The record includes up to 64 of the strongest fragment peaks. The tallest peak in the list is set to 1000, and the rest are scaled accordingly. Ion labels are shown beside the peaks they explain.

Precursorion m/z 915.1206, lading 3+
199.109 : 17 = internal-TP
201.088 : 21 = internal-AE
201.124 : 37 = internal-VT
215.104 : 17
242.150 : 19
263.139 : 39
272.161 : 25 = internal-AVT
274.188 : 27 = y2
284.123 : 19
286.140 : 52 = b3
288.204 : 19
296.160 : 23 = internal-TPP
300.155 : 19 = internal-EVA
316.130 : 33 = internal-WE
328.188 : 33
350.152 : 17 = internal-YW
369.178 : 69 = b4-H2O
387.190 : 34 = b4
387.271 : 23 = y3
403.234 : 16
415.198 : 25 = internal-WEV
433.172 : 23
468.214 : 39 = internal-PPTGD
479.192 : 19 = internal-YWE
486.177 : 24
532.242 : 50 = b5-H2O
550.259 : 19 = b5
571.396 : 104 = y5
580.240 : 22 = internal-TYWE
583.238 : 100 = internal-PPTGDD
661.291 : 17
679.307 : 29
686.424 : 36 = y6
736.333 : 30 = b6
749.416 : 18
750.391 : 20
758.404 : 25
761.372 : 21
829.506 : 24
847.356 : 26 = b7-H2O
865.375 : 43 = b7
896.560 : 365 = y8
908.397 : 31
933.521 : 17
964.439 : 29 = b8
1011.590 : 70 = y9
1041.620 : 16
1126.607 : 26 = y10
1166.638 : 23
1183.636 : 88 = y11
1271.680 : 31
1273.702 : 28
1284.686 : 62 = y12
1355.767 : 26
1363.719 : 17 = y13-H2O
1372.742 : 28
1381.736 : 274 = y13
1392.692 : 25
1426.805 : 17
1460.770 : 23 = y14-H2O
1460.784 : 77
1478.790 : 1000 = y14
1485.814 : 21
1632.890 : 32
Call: DAVTYWEVAETPPTGDDPLDALIVR (99%)
Modified residues: none | Formula: C123H187N29O42 | Monoisotopic mass: 2742.3388 Da | Precursor mass error: +0.4 ppm | Intensity explained: 80% | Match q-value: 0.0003 | From protein: Mycothiol-dependent maleylpyruvate isomerase metal-binding domain-containing protein (SRIMR7_37675, A0ABY3ZCN6) | Precursor neutral mass: 2742.340 Da | Order not shown by the fragments: D1-V3, A9-T11, P18-L19, A21-L22, V24-R25

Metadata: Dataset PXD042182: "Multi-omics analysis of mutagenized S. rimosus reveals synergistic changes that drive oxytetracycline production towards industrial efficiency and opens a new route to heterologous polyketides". Organism: Streptomyces rimosus subsp. rimosus. Experimental condition: material: cells. The enzyme used for digestion was trypsin. The mass spectrometer used for acquisition was Q Exactive HF. Peaks come from MaxQuant's processed lists, in which most multiply charged fragments are given as 1+.